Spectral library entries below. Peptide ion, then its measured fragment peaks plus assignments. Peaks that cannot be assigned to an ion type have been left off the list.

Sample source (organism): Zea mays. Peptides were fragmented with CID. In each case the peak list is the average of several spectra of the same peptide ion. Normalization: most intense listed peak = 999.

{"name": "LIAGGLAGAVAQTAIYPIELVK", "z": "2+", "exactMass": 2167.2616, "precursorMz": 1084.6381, "ions": [[497.336, 191, "a(6)"], [525.330, 351, "b(6)"], [568.372, 142, "a(7)"], [596.368, 519, "b(7)"], [653.389, 238, "b(8)"], [698.435, 999, "y(6)"], [724.424, 610, "b(9)"], [823.491, 759, "b(10)"], [861.495, 768, "y(7)"], [894.528, 326, "b(11)"], [971.541, 298, "y(20)++"], [974.580, 248, "y(8)"], [1022.585, 216, "b(12)"], [1045.617, 239, "y(9)"], [1075.618, 143, "p-H2O++"], [1146.662, 242, "y(10)"], [1307.749, 184, "b(15)"], [1345.757, 262, "y(12)"]]}
Assignment confidence: confident, 99%

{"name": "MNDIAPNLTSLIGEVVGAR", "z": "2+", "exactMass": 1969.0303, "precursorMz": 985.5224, "ions": [[303.171, 135, "y(3)"], [361.112, 498, "b(3)"], [402.238, 118, "y(4)"], [414.192, 258, "internal NDIA"], [446.200, 275, "a(4)"], [474.194, 483, "b(4)"], [501.306, 122, "y(5)"], [517.236, 273, "a(5)"], [528.205, 153, "b(5)-NH3"], [545.231, 999, "b(5)"], [687.368, 614, "y(7)"], [713.396, 532, "y(14)++"], [748.914, 312, "y(15)++"], [800.451, 258, "y(8)"], [852.380, 73, "b(8)-NH3"], [869.406, 226, "b(8)"], [913.532, 124, "y(9)"], [970.455, 112, "b(9)"], [977.000, 188, "p-NH3++"], [1000.566, 254, "y(10)"], [1101.611, 294, "y(11)"], [1425.790, 377, "y(14)"], [1496.828, 101, "y(15)"]]}
Assignment confidence: confident, 99%